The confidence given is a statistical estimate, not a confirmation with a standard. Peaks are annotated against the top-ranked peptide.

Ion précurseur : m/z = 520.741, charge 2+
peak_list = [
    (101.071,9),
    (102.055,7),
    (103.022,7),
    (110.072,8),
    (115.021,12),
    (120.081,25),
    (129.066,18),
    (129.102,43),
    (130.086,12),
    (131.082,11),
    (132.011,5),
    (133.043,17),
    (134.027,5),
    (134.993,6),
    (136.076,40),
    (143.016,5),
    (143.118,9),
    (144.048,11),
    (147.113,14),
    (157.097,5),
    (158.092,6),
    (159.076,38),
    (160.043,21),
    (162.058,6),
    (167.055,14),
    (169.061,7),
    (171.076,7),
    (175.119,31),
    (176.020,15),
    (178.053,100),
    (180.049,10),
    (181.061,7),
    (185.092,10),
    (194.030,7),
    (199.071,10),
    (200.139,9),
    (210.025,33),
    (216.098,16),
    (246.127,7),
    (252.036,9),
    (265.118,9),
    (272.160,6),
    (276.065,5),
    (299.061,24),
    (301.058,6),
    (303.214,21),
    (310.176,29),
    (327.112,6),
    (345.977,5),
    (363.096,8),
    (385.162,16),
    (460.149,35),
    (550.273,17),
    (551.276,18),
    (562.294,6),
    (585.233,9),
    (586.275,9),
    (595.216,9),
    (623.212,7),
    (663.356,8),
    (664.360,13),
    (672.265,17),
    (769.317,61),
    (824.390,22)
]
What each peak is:
ion	m/z
y1 +K	147.113
y2 +Y	310.176
y4 +C(+57.02)D	585.233
y5 +S	672.265
y6 +P	769.317
y6²⁺	385.162
b2 +TG	159.076
b3 +L	272.160
y1-H2O	129.102
y1-NH3	130.086
a2	131.082
int SC(+57.02)D	363.096
int PSC(+57.02)D	460.149
int PSC(+57.02)DY	623.212
imm(C(cam))	133.043
imm(Y)	136.076
Peptide candidates: {"TGLPSC(+57.02)DYK": 0.99}
Mods: carbamidomethylation on C6
Matched intensity: 36%
Bonds covered: 6 of 8
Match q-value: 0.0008
Measured neutral mass: 1039.467 Da

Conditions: Derived from Macrostomum lignano. Footprint, tail tissue or PNA pull-down proteins reduced (DTT), alkylated (iodoacetamide), digested with trypsin, chymotrypsin, V8, LysC or LysN, ZipTip C18 cleanup; nano-HPLC C18 column coupled to Q Exactive. Digestion enzyme: trypsin. Spectra were recorded on Q Exactive using HCD fragmentation.